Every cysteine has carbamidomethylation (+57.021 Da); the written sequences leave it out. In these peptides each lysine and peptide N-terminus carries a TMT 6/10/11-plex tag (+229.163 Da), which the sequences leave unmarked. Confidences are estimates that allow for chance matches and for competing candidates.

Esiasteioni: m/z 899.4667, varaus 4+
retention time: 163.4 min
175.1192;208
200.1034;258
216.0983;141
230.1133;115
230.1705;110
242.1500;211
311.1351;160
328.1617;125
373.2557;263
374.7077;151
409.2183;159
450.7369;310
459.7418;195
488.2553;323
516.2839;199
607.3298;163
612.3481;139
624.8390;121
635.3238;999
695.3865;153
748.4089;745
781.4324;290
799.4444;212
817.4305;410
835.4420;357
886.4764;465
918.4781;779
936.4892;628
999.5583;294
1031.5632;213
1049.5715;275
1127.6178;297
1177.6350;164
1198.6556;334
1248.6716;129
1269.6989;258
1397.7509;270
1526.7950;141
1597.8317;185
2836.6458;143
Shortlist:
1. EEFISTLQAQLSQTQAEQAAQLSSM(ox)QQVVR - 90%
Mods: oxidation on M25 | Theoretical neutral mass: 3593.8198 Da | Share of listed intensity explained: 83% | Measured neutral mass: 3593.838 Da
Explained peaks:
b3: 635.32
b6-18: 918.48
b4: 748.41
b6: 936.49
y8-64: 886.48
b5-18: 817.43
b5: 835.44
y11-64: 1198.66
b2: 488.26
y10-64: 1127.62
y9-64: 999.56
b7: 1049.57
y13-64: 1397.75
y3: 373.26
internal QA: 200.10
y12-64: 1269.70
b7-18: 1031.56
y7-64: 799.44
internal LQ: 242.15
y1: 175.12
y15-64: 1597.83
b8: 1177.64
a3: 607.33
internal SQ: 216.10
y14-64: 1526.80
y5-17: 612.35
b9: 1248.67
internal QAQ: 328.16
internal QT: 230.11
intact tag: 230.17

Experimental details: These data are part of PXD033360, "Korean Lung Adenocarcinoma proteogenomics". In terms of species, the sample is from Homo sapiens. The sample: material: lung tissue; clinical group: never-smoker lung adenocarcinoma without EGFR or ALK alteration; extract: tryptic peptides, high-pH reversed-phase fraction, global proteome; fraction: 11. Protein cleavage by trypsin. These are HCD spectra acquired on Q Exactive.